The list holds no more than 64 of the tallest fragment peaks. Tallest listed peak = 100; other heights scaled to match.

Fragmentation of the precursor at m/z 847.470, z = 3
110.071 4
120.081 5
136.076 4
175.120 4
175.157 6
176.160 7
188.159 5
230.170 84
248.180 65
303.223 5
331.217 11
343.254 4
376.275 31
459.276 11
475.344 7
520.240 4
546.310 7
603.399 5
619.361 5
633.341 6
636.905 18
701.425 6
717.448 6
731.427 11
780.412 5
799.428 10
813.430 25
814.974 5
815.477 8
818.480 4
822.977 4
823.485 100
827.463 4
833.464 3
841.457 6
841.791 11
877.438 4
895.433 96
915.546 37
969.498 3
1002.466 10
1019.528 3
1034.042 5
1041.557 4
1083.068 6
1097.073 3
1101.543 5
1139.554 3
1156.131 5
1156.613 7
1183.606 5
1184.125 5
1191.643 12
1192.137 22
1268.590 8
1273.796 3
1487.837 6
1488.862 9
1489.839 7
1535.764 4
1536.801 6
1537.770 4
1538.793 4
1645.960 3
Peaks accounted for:
  376.275 y1+ +K(tmt)
  475.344 y2+ +V
  603.399 y3+ +Q
  717.448 y4+ +N
  818.480 y5+ +T
  915.546 y6+ +P
  636.905 y7++ +K(tmt)
  701.425 y8++ +E
  1645.960 y10+ +PF
  823.485 y10++
  1041.557 y14++
  331.217 b1+ +(tmt)-T
  459.276 b2+ +Q
  546.310 b3+ +S
  633.341 b4+ +S
  780.412 b5+ +F
  895.433 b6+ +D
  1139.554 b8+ +PF
  1268.590 b9+ +E
  813.430 b10++ +K(tmt)
  969.498 b13++ +PTN
  1083.068 b15++ +QV
  814.974 y10-NH3++
  1097.073 y15-NH3++
  303.223 a1+
  841.457 prec-H2O+++
  841.791 prec-NH3+++
  731.427 int(PFEK(tmt))
  120.081 imm(F)
  230.170 intact tag
  815.477 y10-NH3++ iso1
Proposed peptide: (tmt)-TQSSFDPFEK(tmt)PTNQVK(tmt)
Match probability: 99%
Modified residues: a TMT 6/10/11-plex tag on the N-terminus, a TMT 6/10/11-plex tag on K10 and a TMT 6/10/11-plex tag on K16
Chemical formula: C106[13C]12H185N24[15N]3O34
Calculated monoisotopic mass: 2539.3891 Da
Cleavages seen: 14 of 15
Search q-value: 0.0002
From protein: Cyclin-dependent kinase 14 (CDK14, A0A8V0XQ97)
Position in protein: 81-96
Protein's organism: Gallus gallus
Precursor neutral mass: 2539.388 Da
Order taken from the database: P7-F8

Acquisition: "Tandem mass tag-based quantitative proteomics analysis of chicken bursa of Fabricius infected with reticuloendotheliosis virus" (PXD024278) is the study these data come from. The sample was taken from Gallus gallus. The sample: strain: specific-pathogen-free chicken; material: bursa of Fabricius; fraction: 5. Protease: trypsin. Measured on Q Exactive Plus (HCD).